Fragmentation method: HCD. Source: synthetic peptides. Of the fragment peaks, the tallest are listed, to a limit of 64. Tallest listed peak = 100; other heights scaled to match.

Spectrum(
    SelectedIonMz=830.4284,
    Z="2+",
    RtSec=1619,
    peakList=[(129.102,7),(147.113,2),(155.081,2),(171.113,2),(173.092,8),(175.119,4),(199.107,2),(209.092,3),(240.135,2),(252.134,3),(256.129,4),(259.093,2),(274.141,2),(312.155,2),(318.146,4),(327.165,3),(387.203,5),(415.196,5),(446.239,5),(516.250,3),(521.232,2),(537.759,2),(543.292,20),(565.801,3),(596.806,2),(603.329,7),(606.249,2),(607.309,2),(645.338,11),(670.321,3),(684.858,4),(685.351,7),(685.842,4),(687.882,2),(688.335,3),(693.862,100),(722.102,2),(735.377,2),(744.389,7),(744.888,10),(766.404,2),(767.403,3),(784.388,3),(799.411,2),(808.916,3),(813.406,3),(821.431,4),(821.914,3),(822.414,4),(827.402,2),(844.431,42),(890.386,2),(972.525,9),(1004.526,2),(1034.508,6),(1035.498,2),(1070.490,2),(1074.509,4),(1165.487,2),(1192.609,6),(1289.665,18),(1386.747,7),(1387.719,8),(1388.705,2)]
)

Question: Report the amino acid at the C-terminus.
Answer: Arginine (R)

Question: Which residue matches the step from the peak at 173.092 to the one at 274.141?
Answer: The observed gap, 101.049, agrees with the residue mass of threonine (T), 101.048.

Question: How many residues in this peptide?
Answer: 16 residues in total.

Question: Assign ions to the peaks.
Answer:
175.12,y1
603.33,y5
844.43,y8
972.53,y9
1192.61,y11
596.81,y11 2+
1289.67,y12
645.34,y12 2+
693.86,y13 2+
744.39,y14 2+
173.09,b2
274.14,b3
688.34,b7
827.40,y8-NH3
684.86,y13-H2O 2+
685.35,y13-NH3 2+
735.38,y14-H2O 2+
155.08,b2-H2O
256.13,b3-H2O
670.32,b7-H2O
799.41,b8-NH3
821.43,p-H2O 2+
821.91,p-NH3 2+
171.11,int(TP-CO)
199.11,int(TP)
252.13,int(PPG)
318.15,int(PGY)
415.20,int(PPGY)
446.24,int(PGYK)
543.29,int(PPGYK)
744.89,y14 2+ M+1
822.41,p-NH3 2+ M+1

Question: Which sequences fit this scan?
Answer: TATPPGYKPGSPPSFR (confidence 99%)

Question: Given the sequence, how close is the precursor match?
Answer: +0.4 ppm, based on a calculated m/z of 830.4281.

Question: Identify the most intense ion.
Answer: The ion y13 2+ accounts for m/z 693.862: the last 13 residues (PPGYKPGSPPSFR), charge 2+.

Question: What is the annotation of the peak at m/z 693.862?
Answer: The peak at m/z 693.862 comes from y13 2+, that is, the last 13 residues (PPGYKPGSPPSFR), charge 2+.